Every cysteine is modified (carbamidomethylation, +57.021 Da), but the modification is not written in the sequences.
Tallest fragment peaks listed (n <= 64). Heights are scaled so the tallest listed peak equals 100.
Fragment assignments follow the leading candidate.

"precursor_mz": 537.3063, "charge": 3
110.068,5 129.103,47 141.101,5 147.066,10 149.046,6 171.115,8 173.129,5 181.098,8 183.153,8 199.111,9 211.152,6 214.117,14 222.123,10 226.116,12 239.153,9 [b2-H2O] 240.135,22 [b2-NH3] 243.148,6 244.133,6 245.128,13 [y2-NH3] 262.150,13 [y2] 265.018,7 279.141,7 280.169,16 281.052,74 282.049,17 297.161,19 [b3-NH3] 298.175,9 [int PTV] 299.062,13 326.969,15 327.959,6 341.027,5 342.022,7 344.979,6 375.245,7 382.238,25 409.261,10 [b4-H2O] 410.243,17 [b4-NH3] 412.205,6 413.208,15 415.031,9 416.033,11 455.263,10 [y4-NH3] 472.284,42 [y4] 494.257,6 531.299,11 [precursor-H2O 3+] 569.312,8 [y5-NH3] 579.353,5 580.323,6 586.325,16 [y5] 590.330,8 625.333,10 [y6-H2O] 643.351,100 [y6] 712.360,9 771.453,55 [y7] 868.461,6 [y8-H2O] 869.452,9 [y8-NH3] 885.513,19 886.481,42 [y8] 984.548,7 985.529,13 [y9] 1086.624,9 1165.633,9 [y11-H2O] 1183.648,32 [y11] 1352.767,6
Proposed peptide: QKGLPTVDKGNPISR
Assignment confidence: 0.99
Modifications: none
Monoisotopic mass: 1608.8948 Da
Explained intensity: 50%
Cleavages seen: 8 of 14
Taxon: Oryctolagus cuniculus
Stretches of unproven order: Q1-L4, P5-T6, P12-I13, S14-R15

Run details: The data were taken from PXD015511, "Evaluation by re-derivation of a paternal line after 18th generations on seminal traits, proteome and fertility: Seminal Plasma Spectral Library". The sample analysed here came from Oryctolagus cuniculus. Conditions of this sample: strain: paternal line R; material: seminal plasma; extract: 1D SDS-PAGE gel slices, in-gel trypsin digest. Cleavage enzyme: trypsin. MS used: TripleTOF 5600.